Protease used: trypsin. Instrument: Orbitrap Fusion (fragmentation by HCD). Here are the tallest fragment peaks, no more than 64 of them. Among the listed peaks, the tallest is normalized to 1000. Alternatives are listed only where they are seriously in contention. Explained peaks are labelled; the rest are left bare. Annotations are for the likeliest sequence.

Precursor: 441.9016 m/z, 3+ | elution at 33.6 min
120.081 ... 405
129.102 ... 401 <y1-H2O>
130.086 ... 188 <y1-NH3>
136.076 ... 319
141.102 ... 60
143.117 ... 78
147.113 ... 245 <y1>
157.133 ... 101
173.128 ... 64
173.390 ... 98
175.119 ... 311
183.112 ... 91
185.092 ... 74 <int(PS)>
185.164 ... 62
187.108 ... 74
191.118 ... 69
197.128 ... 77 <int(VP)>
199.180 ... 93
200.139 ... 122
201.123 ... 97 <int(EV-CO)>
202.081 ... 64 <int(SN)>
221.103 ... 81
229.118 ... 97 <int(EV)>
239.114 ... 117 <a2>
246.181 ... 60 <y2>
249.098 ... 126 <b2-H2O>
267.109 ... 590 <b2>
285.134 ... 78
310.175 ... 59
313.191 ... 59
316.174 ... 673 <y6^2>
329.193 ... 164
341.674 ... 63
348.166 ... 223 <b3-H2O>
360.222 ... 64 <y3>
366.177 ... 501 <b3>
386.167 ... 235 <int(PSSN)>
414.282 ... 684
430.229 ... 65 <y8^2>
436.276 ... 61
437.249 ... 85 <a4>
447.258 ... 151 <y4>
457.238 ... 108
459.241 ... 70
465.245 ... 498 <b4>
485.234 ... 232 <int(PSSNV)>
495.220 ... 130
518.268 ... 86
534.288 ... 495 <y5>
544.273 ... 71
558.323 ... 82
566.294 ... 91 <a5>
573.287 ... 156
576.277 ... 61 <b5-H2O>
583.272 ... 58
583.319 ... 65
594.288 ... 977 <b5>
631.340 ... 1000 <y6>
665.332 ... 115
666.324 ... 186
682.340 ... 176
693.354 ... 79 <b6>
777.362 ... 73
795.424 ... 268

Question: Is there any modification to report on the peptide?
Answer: No, nothing to report.

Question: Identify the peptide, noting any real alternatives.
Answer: HEVVEVPSSNVK, 99%